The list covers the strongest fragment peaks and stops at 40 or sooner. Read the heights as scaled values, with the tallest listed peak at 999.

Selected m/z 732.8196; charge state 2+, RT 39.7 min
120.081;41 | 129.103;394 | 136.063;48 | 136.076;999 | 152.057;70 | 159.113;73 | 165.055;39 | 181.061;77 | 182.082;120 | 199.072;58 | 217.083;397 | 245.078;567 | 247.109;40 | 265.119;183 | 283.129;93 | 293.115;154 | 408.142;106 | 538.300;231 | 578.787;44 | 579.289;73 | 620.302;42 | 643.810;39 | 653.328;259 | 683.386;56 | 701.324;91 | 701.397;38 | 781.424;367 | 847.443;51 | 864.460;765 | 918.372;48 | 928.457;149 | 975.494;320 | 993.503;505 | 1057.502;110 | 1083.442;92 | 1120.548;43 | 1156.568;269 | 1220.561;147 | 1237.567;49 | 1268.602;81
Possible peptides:
1. DEYEM(ox)KDRVTY: high, 99%
Calculated monoisotopic mass: 1463.6239 Da; Species: Homo sapiens; Measured neutral mass: 1463.625 Da
Peak labels: imm. Y = 136.08 | y1 = 182.08 | a2 = 217.08 | b2 = 245.08 | y2-H2O = 265.12 | y2 = 283.13 | int(EY) = 293.12 | b3 = 408.14 | y4 = 538.30 | y5 = 653.33 | y6 = 781.42 | y7-CH4SO = 864.46 | y7 = 928.46 | y8-CH4SO = 993.50 | y8 = 1057.50 | b8 = 1083.44 | y9-CH4SO = 1156.57 | y9 = 1220.56

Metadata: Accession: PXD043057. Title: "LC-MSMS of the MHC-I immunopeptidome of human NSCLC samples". Organism: Homo sapiens. Sample details: material: lung tumor tissue; clinical group: non-small cell lung carcinoma; extract: MHC class I immunoprecipitation (W6/32), eluted peptides. Prep note: protease digestion skipped. These spectra were measured on orbitrap.